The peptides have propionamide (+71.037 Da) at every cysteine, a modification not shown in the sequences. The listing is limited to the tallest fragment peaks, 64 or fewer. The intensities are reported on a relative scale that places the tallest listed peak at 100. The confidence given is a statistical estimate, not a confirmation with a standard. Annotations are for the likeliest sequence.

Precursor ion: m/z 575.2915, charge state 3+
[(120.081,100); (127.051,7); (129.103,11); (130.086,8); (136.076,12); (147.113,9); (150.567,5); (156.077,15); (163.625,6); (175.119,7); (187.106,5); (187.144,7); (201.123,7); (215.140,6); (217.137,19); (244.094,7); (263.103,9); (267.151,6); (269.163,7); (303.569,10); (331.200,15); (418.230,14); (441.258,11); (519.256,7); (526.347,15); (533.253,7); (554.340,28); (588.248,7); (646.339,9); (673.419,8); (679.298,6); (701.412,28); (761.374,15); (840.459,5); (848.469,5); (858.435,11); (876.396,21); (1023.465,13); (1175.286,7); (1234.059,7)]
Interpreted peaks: 147.113 (y1 +K) | 331.200 (y3 +PS) | 418.230 (y4 +S) | 533.253 (y5 +D) | 646.339 (y6 +L) | 761.374 (y7 +D) | 876.396 (y8 +D) | 1023.465 (y9 +F) | 441.258 (b5) | 554.340 (b6 +I) | 701.412 (b7 +F) | 848.469 (b8 +F) | 129.103 (y1-H2O) | 130.086 (y1-NH3) | 269.163 (b6-NH3++) | 526.347 (a6) | 673.419 (a7) | 263.103 (internal-FD) | 120.081 (imm(F))
Proposed sequence: RGIGGIFFDDLDSPSK (0.99)
Cleavages seen: 10 of 15
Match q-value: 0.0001
From protein: Oxygen-dependent coproporphyrinogen-III oxidase, mitochondrial (CPOX, E1BKY9)
Residues: 327-342
Protein's organism: Bos taurus
Observed mass: 1722.853 Da

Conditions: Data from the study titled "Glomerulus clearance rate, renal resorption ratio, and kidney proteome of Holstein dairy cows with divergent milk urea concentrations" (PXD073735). Sample: Bos taurus. Kidney cortex and medulla powder was lysed, separated by SDS-PAGE, and each lane cut into 10 slices for in-gel trypsin digestion. Peptides were run on EASY-nLC 1200 C18 nanoLC with a Q Exactive HF Orbitrap; slice data merged per animal. Experimental condition: strain: German Holstein; material: kidney cortex and medulla; medium: total mixed ration, 15% crude protein. The proteins underwent trypsin digestion. The instrument used was Q Exactive HF.